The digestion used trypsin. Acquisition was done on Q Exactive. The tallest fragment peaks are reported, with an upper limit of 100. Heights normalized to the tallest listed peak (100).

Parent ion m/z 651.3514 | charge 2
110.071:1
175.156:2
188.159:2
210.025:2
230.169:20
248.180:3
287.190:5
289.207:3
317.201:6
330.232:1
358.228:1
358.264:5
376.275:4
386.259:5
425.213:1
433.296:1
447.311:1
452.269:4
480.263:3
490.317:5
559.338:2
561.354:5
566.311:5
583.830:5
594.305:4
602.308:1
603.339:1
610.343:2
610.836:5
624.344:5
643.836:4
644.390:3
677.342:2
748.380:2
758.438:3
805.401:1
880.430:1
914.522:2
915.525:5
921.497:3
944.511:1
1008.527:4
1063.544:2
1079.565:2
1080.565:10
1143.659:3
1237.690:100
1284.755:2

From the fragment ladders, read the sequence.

The 2+ precursor ion, m/z 651.3514, has neutral mass 1300.688 Da.

Beginning at water plus a proton (19.018), read the y ions from the C-terminus:
y1 376.275: +357.257 = K(+229.16)
y2 433.296: +57.021 = G
y3 490.317: +57.021 = G
y4 561.354: +71.037 = A
MH+ exceeds the last y ion by 740.34, corresponding to a gap that this step does not resolve

b fragments, read from the N-terminus, starting with one proton (1.007):
b1 317.201: +316.194 = S with the terminal +229.16
b2 480.263: +163.062 = Y
b3 594.305: +114.042 = N

Across the two ladders, b 594.305 to the complement of y 561.354: 147.04 = M(+15.99)

The matched peptide is [TMT6plex]-SYNM[Oxidation]AGGK[TMT6plex], calculated mass 1300.685 Da.

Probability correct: 99%
Identified fragments:
| m/z | ion |
|---|---|
| 230.169 | tag ion |
| 317.201 | b1 |
| 358.264 | y1-18 |
| 566.311 | a3 |
| 561.354 | y4 |
| 490.317 | y3 |
| 452.269 | a2 |
| 594.305 | b3 |
| 376.275 | y1 |
| 644.390 | y5-64 |
| 758.438 | y6-64 |
| 289.207 | a1 |
| 480.263 | b2 |
| 921.497 | y7-64 |
| 677.342 | b4-64 |
| 748.380 | b5-64 |
| 433.296 | y2 |
| 805.401 | y6-17 |